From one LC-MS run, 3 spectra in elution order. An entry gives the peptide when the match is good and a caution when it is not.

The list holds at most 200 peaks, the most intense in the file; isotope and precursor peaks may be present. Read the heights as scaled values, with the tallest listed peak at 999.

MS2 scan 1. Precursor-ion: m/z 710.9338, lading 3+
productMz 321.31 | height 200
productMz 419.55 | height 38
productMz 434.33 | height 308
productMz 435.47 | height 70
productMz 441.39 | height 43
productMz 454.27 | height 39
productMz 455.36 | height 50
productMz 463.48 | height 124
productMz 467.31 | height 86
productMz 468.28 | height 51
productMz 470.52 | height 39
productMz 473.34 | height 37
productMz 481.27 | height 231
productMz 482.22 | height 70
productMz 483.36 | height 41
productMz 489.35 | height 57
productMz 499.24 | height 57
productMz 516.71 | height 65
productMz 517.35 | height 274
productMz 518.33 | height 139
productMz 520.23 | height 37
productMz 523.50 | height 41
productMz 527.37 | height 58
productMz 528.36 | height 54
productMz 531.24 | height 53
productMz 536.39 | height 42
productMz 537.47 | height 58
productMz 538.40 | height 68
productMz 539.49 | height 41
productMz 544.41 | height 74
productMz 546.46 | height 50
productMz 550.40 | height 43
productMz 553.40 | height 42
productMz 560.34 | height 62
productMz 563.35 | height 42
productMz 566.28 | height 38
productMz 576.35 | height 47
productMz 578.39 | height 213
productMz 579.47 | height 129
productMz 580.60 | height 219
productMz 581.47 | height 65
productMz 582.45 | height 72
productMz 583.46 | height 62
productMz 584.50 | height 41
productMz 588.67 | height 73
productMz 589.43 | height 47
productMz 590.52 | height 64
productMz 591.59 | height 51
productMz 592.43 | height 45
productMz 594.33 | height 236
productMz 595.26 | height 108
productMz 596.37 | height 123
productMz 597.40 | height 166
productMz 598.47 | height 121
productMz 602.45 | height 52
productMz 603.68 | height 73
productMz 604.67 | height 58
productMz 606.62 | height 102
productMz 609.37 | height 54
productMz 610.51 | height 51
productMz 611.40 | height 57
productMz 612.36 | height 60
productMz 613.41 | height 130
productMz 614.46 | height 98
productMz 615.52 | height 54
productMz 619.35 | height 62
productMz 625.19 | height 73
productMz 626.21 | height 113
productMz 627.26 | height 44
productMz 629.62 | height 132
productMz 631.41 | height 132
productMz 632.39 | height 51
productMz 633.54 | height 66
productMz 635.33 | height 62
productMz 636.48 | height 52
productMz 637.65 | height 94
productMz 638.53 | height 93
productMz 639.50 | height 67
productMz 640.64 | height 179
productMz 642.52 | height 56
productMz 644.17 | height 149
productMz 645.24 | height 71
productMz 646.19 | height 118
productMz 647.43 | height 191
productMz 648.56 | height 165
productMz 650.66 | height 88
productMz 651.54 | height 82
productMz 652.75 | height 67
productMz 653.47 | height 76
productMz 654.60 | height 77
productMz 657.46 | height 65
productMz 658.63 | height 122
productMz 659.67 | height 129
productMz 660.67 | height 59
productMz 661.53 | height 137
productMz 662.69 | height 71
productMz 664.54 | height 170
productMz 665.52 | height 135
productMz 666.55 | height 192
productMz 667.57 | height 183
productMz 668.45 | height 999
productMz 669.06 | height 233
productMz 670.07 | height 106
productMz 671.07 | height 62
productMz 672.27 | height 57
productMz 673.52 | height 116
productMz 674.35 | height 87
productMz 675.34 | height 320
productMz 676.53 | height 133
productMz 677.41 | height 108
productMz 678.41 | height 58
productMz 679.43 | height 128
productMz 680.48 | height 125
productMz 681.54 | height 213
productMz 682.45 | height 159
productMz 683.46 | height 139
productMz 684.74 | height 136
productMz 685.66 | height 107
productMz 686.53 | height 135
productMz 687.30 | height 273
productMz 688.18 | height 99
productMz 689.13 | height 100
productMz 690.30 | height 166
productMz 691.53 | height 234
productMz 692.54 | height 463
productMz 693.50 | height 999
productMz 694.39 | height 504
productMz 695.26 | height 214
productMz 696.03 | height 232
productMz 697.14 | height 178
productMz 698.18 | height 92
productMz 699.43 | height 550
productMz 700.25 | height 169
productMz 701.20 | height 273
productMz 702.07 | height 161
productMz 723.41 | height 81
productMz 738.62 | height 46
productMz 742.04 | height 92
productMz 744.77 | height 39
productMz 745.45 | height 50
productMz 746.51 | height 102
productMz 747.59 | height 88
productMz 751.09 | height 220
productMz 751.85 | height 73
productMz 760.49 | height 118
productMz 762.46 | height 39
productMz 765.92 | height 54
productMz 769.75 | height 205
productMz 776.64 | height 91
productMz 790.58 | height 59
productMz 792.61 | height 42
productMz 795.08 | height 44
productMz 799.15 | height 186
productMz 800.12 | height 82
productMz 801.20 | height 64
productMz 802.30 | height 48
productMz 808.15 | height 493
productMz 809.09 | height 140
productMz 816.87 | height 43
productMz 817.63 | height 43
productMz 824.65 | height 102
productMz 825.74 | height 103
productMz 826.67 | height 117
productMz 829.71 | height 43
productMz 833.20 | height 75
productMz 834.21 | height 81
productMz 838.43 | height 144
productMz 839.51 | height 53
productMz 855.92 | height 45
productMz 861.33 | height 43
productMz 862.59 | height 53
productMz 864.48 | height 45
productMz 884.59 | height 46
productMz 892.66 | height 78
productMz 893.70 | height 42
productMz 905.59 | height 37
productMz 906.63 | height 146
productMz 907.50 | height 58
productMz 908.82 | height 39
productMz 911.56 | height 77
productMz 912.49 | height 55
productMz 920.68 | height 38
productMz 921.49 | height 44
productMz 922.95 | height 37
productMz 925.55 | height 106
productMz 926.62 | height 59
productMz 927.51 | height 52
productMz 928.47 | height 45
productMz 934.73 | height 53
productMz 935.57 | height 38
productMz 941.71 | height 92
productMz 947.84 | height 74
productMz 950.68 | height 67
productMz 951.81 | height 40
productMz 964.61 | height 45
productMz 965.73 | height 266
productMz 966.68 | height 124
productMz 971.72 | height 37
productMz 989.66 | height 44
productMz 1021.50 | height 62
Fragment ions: 321.31 (y2) | 481.27 (y3) | 517.35 (b5) | 594.33 (y4) | 595.26 (y4 M+1) | 613.41 (y10(2+) or b6-H2O) | 631.41 (b6) | 632.39 (b6 M+1) | 647.43 (b12(2+)) | 693.50 (y11(2+)) | 723.41 (y5) | 746.51 (b7) | 751.09 (y12(2+)) | 808.15 (y13(2+)) | 838.43 (y6) | 839.51 (y6 M+1) | 925.55 (y7) | 926.62 (y7 M+1)
First choice: AC(cam)DGINDC(cam)GDQSDELC(cam)C(pam)K
Certainty: medium
Other candidates: -

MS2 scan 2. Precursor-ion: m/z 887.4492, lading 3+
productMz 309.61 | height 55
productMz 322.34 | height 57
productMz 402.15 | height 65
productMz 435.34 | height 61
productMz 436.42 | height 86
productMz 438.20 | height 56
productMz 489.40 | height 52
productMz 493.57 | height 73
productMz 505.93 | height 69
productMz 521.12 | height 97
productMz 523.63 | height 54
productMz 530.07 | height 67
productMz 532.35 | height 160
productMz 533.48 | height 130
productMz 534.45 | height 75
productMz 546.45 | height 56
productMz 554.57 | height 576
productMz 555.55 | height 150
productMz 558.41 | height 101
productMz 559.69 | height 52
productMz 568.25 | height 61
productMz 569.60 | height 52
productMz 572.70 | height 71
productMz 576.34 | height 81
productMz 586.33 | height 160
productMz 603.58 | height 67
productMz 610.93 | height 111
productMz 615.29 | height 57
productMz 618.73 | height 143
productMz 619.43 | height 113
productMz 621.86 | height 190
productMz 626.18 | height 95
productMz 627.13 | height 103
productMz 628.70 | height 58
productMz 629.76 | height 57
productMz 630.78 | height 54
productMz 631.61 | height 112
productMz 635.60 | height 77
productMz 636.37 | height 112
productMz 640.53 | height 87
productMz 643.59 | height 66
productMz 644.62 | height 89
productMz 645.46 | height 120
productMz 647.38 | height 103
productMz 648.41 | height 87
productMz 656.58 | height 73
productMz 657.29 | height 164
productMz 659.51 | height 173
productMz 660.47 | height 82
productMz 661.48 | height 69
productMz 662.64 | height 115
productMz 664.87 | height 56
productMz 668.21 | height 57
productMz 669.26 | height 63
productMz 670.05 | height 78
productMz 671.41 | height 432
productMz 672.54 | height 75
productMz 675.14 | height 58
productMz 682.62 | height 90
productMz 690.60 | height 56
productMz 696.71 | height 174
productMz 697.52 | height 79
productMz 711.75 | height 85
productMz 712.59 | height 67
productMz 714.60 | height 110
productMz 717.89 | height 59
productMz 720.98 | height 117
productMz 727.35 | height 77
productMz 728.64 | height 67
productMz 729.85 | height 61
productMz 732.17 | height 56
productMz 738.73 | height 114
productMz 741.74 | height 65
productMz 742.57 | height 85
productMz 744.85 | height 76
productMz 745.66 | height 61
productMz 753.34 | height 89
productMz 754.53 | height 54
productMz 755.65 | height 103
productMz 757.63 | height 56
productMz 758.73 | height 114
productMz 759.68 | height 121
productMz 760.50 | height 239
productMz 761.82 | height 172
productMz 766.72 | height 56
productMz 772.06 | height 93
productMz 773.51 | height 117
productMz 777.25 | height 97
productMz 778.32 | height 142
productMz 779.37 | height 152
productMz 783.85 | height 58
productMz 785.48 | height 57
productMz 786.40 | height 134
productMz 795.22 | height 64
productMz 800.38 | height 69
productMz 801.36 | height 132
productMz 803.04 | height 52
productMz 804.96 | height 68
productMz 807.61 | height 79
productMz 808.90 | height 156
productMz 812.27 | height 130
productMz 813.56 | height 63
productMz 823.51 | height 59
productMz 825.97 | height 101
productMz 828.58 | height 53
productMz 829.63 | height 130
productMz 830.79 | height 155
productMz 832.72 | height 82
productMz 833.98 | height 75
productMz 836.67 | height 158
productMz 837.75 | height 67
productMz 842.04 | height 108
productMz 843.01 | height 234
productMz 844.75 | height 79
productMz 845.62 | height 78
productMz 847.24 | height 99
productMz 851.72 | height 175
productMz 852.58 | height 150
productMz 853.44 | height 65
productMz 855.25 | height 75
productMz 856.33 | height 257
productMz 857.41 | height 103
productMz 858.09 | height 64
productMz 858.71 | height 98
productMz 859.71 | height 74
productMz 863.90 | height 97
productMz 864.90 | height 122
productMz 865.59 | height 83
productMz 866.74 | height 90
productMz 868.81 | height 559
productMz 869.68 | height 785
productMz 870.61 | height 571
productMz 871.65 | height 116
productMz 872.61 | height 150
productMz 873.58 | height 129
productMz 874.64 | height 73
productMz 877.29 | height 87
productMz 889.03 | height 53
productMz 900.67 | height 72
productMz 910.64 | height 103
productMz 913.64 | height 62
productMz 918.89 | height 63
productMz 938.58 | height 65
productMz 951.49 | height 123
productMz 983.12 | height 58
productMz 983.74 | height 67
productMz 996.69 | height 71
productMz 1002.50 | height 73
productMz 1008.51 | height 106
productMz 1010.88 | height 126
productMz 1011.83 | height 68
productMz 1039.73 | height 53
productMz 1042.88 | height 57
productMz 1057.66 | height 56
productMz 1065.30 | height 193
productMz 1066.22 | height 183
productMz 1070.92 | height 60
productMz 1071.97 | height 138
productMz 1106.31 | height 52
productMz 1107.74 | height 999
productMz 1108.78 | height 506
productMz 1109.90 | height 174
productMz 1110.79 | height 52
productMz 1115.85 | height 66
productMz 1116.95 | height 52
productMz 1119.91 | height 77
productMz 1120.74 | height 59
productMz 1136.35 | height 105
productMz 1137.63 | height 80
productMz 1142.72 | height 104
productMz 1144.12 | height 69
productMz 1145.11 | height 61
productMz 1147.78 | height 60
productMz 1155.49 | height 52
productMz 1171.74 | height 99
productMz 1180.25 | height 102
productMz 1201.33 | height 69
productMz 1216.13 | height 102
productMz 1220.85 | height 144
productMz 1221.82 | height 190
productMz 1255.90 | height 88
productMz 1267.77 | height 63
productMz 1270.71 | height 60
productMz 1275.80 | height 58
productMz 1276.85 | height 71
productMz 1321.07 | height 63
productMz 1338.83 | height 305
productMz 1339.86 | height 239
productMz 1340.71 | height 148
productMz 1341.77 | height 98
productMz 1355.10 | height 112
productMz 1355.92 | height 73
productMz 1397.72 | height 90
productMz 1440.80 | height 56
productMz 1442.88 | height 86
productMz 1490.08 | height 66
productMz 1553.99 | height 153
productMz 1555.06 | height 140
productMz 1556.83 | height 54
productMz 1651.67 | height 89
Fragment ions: 532.35 (y6) | 554.57 (y11(2+)) | 586.33 (b9(2+)) | 610.93 (y12(2+)) | 647.38 (y7) | 657.29 (b5) | 671.41 (b11(2+)) | 720.98 (b12(2+)) | 760.50 (y8) | 785.48 (b6) | 825.97 (b14(2+)) | 1065.30 (b18(2+)) | 1107.74 (y11) | 1108.78 (y11 M+1) | 1220.85 (y12) | 1270.71 (b10) | 1440.80 (b12) | 1553.99 (b13) | 1555.06 (b13 M+1)
First choice: TC(cam)EEHQLC(pam)VVAVLPHILDTGAAGR
Certainty: very low
Other candidates: -

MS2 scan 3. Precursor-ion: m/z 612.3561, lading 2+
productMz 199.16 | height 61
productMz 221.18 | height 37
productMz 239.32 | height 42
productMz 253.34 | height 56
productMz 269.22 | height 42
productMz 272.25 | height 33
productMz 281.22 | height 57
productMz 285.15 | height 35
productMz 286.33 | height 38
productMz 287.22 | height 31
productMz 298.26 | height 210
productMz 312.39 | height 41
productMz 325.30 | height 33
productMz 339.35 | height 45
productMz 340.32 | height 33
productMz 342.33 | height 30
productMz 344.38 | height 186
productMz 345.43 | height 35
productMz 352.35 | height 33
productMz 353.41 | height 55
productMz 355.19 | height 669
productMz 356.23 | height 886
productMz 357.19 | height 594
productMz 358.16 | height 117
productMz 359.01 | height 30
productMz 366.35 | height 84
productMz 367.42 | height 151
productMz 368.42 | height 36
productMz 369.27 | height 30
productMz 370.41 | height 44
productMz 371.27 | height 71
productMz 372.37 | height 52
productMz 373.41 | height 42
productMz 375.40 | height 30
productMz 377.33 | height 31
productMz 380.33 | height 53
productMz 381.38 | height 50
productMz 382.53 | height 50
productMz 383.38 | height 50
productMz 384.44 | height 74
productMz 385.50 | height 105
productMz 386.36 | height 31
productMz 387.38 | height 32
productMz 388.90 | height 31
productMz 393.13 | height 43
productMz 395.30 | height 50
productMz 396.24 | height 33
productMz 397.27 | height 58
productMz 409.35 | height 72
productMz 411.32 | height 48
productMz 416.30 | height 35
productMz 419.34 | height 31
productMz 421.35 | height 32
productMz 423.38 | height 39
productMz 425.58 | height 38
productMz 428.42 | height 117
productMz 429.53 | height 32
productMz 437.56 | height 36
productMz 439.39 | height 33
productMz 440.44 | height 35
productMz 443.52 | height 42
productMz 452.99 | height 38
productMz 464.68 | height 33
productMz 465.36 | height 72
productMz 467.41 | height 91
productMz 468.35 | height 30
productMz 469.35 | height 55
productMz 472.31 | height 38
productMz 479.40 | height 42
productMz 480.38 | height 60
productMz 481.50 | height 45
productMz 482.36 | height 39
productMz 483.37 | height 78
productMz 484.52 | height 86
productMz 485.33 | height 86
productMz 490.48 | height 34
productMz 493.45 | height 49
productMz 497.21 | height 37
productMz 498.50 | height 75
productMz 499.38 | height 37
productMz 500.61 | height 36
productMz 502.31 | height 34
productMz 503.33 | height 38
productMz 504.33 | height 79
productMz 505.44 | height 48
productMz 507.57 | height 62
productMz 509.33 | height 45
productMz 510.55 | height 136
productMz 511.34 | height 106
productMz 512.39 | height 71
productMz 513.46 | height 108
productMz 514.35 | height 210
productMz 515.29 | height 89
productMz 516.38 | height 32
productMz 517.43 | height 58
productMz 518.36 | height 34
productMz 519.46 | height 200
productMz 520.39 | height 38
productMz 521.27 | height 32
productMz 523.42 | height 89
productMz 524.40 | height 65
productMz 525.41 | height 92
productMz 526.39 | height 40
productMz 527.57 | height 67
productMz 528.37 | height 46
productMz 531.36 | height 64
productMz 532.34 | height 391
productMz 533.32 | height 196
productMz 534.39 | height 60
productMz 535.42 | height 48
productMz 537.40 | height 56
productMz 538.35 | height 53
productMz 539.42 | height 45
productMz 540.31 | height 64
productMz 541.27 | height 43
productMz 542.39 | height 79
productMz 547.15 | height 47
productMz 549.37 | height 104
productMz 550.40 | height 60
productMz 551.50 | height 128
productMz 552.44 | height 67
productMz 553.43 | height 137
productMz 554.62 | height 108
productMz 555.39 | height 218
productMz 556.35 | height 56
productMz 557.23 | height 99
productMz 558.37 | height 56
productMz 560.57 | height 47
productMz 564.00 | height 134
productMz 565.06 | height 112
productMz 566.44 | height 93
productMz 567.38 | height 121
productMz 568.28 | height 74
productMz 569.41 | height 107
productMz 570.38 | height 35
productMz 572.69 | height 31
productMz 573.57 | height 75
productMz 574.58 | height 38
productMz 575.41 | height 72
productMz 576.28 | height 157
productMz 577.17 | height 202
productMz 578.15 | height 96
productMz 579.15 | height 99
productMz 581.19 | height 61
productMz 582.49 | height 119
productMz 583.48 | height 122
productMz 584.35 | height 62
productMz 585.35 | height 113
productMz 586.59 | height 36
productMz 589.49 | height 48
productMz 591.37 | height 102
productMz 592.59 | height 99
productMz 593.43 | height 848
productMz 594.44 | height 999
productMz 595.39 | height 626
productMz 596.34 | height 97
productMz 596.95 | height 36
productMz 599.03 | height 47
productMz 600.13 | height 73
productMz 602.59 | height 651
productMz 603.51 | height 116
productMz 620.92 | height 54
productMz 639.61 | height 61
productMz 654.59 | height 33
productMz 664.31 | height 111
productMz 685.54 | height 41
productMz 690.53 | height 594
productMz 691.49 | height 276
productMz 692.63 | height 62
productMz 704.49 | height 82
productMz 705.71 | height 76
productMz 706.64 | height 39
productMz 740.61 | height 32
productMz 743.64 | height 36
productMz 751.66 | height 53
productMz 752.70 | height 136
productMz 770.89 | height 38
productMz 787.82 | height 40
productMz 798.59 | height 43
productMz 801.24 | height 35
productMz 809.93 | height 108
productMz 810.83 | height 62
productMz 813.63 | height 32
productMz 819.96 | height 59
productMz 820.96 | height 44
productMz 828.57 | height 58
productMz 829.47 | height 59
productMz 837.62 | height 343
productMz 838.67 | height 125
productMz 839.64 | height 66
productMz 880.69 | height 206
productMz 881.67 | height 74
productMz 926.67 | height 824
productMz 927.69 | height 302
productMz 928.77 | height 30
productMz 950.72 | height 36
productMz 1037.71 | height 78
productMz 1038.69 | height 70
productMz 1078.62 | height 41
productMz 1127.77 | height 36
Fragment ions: 272.25 (y2) | 339.35 (b3) | 409.35 (y3) | 419.34 (b4-NH3) | 480.38 (y4) | 555.39 (y10(2+)) | 593.43 (y5) | 602.59 (precursor-H2O(2+)) | 690.53 (y6) | 691.49 (y6 M+1)
First choice: IPQPPPIAHPR as its M+1 isotope
Certainty: low
Other candidates: -

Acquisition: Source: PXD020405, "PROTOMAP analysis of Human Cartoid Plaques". Organism: Homo sapiens. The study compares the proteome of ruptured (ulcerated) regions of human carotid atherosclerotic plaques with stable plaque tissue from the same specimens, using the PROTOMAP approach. The sample: material: carotid atherosclerotic plaque tissue; clinical group: carotid atherosclerosis; method: SDS-PAGE in-gel tryptic digest, label-free LC-MS/MS; fraction: gel band 11. Proteolysis was carried out with trypsin. Fragmented by CID. Fragment tolerance: 0.5 m/z.